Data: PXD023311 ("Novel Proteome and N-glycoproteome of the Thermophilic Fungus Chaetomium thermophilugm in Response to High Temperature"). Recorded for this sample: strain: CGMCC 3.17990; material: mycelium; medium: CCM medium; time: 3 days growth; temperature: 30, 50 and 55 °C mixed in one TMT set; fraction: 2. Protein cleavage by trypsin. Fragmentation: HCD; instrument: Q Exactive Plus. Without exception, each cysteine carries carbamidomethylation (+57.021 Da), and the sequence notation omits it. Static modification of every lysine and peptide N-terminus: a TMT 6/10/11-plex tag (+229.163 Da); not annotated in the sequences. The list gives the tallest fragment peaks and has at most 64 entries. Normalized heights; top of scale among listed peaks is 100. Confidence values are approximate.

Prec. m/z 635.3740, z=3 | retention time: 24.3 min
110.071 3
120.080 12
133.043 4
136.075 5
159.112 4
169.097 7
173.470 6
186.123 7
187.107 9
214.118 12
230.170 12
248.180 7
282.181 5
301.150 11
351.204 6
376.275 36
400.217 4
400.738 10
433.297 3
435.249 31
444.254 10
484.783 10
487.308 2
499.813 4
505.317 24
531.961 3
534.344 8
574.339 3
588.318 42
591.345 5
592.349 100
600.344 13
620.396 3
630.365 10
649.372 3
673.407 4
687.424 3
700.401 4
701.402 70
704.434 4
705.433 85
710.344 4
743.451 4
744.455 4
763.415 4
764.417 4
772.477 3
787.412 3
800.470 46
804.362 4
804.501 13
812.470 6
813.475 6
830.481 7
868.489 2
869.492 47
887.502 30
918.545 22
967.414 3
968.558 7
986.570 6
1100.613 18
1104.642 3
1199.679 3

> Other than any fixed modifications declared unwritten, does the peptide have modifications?
No reportable modification.

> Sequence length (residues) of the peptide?
14 residues.

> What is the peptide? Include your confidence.
ATGEIVSVNVISEK
Confidence: confident

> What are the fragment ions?
m/z 376.275: y1
m/z 505.317: y2
m/z 592.349: y3
m/z 705.433: y4
m/z 804.501: y5
m/z 918.545: y6
m/z 1104.642: y8
m/z 588.318: b4
m/z 701.402: b5
m/z 800.470: b6
m/z 887.502: b7
m/z 986.570: b8
m/z 1100.613: b9
m/z 1199.679: b10
m/z 487.308: y2-H2O
m/z 574.339: y3-H2O
m/z 687.424: y4-H2O
m/z 869.492: b7-H2O
m/z 968.558: b8-H2O
m/z 673.407: a5
m/z 772.477: a6
m/z 159.112: int(VS-CO)
m/z 169.097: int(VS-H2O)
m/z 186.123: int(VN-CO)
m/z 187.107: int(VS)
m/z 214.118: int(VN)
m/z 301.150: int(SVN)
m/z 400.217: int(VSVN)
m/z 230.170: whole tag
Apparently also in the isolation window: AITDLSFCNDGTK, charge 3, m/z 634.00; its peaks: y3 534.344, b4 630.365, y4 649.372, b5 743.451, y5 763.415, b6 830.481